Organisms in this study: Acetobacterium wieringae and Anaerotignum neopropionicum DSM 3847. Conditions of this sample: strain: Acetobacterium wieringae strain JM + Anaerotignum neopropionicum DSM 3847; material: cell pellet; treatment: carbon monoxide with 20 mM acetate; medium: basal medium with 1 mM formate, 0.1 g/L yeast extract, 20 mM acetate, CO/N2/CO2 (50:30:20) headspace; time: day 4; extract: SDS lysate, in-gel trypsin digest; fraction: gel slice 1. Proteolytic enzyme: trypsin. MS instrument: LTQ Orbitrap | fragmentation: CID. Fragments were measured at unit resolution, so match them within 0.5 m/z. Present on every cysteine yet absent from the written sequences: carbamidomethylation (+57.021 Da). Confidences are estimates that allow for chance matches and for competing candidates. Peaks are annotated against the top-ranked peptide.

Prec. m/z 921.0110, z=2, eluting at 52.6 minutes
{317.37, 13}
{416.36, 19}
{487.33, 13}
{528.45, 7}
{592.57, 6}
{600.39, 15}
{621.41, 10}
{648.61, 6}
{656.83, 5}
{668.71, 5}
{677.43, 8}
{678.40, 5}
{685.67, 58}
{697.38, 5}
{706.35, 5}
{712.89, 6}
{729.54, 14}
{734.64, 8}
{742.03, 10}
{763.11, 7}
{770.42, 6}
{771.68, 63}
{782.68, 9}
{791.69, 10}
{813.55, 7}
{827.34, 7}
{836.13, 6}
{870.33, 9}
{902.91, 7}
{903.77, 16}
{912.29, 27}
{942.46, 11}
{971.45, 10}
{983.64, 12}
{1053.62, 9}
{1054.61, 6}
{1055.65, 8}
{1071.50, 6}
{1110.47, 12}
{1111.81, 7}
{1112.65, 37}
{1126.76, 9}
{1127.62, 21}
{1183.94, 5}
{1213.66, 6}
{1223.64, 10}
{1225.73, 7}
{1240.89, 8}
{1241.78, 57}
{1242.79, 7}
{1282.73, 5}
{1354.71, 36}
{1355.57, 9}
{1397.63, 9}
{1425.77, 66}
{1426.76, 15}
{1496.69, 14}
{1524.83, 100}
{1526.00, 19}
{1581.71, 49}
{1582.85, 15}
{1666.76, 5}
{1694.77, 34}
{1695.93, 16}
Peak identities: y3 (317.37), y4 (416.36), y5 (487.33), y6 (600.39), y7 (729.54), y9 (971.45), y10 (1127.62), y12(2+) (685.67), y14(2+) (771.68), y15(2+) (836.13), b8 (870.33), b9 (983.64), b10 (1112.65), b11 (1241.78), b11(2+) (621.41), b12 (1354.71), b13 (1425.77), b14 (1524.83), b15 (1581.71), b15(2+) (791.69), b16 (1694.77), b7-17 (697.38), b11-18 (1223.64), a11 (1213.66), p-18(2+) (912.29), b11 iso1 (1242.79), b12 iso1 (1355.57), b13 iso1 (1426.76), b14 iso1 (1526.00), b15 iso1 (1582.85), b16 iso1 (1695.93)
Suggested sequence: GIEGDIERLEELAVGIK - very strong
Mods: none
Molecular formula: C80H137N21O28
Bonds covered: 13 of 16